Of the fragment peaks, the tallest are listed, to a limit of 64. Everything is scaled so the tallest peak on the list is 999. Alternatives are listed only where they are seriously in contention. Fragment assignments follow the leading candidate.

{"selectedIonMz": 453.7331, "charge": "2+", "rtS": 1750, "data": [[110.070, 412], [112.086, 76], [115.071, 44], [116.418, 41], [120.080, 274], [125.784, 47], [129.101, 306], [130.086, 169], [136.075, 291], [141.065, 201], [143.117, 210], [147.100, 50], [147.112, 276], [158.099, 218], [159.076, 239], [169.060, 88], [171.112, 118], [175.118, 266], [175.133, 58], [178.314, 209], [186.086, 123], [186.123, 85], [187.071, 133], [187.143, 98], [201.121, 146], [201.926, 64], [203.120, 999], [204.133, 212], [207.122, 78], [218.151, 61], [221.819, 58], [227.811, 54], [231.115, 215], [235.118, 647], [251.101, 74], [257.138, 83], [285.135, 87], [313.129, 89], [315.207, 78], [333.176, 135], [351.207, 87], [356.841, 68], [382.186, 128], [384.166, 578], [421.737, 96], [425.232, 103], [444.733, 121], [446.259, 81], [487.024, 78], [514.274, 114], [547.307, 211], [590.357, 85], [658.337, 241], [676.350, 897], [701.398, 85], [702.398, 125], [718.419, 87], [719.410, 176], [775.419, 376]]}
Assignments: y1 (147.11) | y2 (204.13) | y3 (333.18) | y4 (446.26) | y5 (547.31) | y6 (676.35) | y7 (775.42) | b2 (231.12) | y1-H2O (129.10) | y1-NH3 (130.09) | y2-H2O (186.12) | y6-H2O (658.34) | a2 (203.12)
Putative peptide: MVETLEGK
Match confidence: firm
PTMs: none; Molecular formula: C38H67N9O14S; Monoisotopic mass: 905.4528 Da; Precursor error: -1.3 ppm

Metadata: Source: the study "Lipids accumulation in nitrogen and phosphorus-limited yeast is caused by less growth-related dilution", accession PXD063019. The study's record names Yarrowia lipolytica and Rhodotorula toruloides. Sample details: strain: IFO0880; material: cells; method: label-free data-dependent acquisition, Orbitrap Fusion Lumos. The peptides result from digestion with trypsin. The technique used to fragment the peptides was HCD.